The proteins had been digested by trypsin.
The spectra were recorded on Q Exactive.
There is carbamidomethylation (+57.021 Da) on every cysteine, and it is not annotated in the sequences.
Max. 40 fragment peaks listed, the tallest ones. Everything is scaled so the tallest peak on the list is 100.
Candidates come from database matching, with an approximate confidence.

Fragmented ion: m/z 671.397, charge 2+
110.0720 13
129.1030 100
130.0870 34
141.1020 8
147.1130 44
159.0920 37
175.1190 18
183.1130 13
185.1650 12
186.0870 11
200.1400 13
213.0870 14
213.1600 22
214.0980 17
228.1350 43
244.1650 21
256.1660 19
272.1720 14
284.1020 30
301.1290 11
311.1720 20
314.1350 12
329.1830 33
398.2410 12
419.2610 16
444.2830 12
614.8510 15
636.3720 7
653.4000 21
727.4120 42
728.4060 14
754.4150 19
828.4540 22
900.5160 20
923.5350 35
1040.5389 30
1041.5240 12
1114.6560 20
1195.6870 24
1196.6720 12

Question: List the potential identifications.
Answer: INTLIRPDGSKK (very strong)

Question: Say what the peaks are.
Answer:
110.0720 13 none
129.1030 100 y1-H2O
130.0870 34 y1-NH3
141.1020 8 none
147.1130 44 y1
159.0920 37 none
175.1190 18 none
183.1130 13 none
185.1650 12 none
186.0870 11 none
200.1400 13 a2
213.0870 14 none
213.1600 22 none
214.0980 17 none
228.1350 43 b2
244.1650 21 none
256.1660 19 none
272.1720 14 none
284.1020 30 none
301.1290 11 none
311.1720 20 b3-H2O
314.1350 12 none
329.1830 33 b3
398.2410 12 none
419.2610 16 y4
444.2830 12 none
614.8510 15 y11(2+)
636.3720 7 none
653.4000 21 none
727.4120 42 none
728.4060 14 none
754.4150 19 none
828.4540 22 none
900.5160 20 y8
923.5350 35 b8
1040.5389 30 none
1041.5240 12 none
1114.6560 20 y10
1195.6870 24 b11
1196.6720 12 none

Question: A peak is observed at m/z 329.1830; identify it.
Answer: m/z 329.1830 is assigned as b3, that is, the first 3 residues (INT), charge 1+.

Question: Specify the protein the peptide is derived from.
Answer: 60S ribosomal protein L25 (NCU06226, Q7SBS9), residues 123 to 134.

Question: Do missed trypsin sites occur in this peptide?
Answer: The count is 1, after K11.